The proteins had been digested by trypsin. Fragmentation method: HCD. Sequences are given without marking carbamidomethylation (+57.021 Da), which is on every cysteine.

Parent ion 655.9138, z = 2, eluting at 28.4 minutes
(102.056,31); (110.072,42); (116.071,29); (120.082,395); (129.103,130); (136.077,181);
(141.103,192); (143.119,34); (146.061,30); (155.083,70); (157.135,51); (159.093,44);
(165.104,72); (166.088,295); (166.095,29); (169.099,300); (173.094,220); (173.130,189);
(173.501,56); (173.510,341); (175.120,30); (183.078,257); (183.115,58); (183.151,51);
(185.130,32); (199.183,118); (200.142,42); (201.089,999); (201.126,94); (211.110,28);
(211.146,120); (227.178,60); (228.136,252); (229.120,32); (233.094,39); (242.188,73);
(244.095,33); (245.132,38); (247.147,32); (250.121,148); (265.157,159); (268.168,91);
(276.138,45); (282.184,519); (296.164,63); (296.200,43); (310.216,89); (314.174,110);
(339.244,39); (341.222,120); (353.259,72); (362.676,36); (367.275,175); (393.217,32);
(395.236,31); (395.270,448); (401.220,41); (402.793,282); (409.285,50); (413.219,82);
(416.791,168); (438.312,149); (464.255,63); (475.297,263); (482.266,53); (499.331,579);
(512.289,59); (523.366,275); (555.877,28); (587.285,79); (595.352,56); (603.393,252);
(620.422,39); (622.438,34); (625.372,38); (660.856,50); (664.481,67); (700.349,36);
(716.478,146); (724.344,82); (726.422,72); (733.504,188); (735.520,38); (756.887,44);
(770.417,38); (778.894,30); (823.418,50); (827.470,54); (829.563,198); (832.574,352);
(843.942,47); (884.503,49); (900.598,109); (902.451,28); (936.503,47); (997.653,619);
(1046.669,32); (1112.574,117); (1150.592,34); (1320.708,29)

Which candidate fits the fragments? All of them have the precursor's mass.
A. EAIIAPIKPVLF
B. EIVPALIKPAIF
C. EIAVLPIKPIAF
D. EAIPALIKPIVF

D.

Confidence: 0.99
Ion assignments:
  201.089 b(2)
  997.653 y(9)
  499.331 y(9) 2+
  282.184 internal AIP
  395.270 internal IPAL
  120.082 imm F
  166.088 y(1)
  523.366 internal PALIK
  475.297 y(4)
  183.078 b(2)-H2O
  603.393 y(5)
  173.094 a(2)
  829.563 y(7)
  265.157 y(2)
  438.312 internal KPIV
  716.478 y(6)
  314.174 b(3)
  900.598 y(8)
  310.216 internal PIV
  464.255 b(5)-H2O
  296.164 b(3)-H2O
  595.352 b(6)
  482.266 b(5)
  620.422 internal PALIKP
  339.244 internal IKP
  247.147 y(2)-H2O
  1046.669 b(10)
  393.217 b(4)-H2O
  102.056 a(1)
  555.877 y(10) 2+